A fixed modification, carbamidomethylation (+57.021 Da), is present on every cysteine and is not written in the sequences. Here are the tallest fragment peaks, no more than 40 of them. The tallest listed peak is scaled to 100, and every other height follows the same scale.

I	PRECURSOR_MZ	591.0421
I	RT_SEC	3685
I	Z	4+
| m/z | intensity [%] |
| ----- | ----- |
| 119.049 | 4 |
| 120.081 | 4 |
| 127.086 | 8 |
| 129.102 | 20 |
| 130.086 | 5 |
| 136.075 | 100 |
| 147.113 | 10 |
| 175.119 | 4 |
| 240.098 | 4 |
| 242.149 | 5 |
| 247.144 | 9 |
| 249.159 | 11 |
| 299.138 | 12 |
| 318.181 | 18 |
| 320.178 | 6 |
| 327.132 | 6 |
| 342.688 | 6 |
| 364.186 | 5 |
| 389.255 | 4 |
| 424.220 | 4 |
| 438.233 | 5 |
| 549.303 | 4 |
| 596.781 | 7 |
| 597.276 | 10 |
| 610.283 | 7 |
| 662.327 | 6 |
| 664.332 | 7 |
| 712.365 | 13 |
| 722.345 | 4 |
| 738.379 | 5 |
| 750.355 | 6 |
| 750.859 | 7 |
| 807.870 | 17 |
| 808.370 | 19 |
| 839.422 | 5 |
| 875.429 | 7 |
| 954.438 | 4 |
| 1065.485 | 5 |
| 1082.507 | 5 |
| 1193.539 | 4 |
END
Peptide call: YGKSLYYYIQQDTKGDYQK, probability 99%
Modified residues: none; Formula: C109H157N25O34; Calculated monoisotopic mass: 2360.1325 Da; Error: +2.9 ppm; Cleavages seen: 10 of 18; Precursor neutral mass: 2360.139 Da
Ion assignments: 129.102 y1-H2O+, 130.086 y1-NH3+, 136.075 Y immonium, 147.113 y1+, 242.149 internal IQ, 299.138 internal YY-CO, 327.132 internal YY, 364.186 internal SLY, 438.233 y3+, 549.303 b5+, 596.781 y10-H2O++, 597.276 y10-NH3++, 610.283 y5+, 662.327 y11++, 712.365 b6+, 738.379 y6+, 839.422 y7+, 875.429 b7+, 1065.485 y9-NH3+, 1082.507 y9+, 1193.539 y10-NH3+

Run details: The sample under study is from Homo sapiens. Recorded for this sample: clinical group: histologically normal; time: adult; material: gallbladder; extract: basic reversed-phase peptide fractionation; method: basic reversed-phase fractionation, LTQ Orbitrap Elite; fraction: 17. Digested with trypsin. The fragments were produced by HCD.